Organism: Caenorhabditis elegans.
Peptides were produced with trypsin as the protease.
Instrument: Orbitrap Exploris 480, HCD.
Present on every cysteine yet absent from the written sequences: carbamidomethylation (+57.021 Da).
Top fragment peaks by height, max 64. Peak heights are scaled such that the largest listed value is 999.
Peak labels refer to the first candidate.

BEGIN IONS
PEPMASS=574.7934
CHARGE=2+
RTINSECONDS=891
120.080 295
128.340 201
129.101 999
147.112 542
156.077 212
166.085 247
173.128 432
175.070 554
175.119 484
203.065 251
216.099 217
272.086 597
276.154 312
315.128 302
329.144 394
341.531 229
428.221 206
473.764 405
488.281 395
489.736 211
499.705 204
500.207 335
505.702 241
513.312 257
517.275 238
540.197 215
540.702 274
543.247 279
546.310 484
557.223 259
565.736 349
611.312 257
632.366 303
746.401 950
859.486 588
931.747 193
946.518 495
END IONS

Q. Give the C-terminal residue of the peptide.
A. Lysine (K).

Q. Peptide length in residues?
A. 10 residues long.

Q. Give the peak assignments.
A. y1-H2O (129.101), y1 (147.112), a2 (175.070), b2 (203.065), b3-H2O (272.086), y2 (276.154), y8++ (473.764), y9++ (517.275), y5 (632.366), y6 (746.401), y7 (859.486), y8 (946.518)

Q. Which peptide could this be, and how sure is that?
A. DSSINDLKEK - near certain

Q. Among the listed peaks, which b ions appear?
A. b2.

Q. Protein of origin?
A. EEA1 (eea-1, G5ED80), residues 449 to 458.

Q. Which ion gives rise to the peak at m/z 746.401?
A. The ion y6 accounts for m/z 746.401: the last 6 residues (NDLKEK), charge 1+.

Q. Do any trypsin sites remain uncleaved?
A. Total missed: 1 (after K8).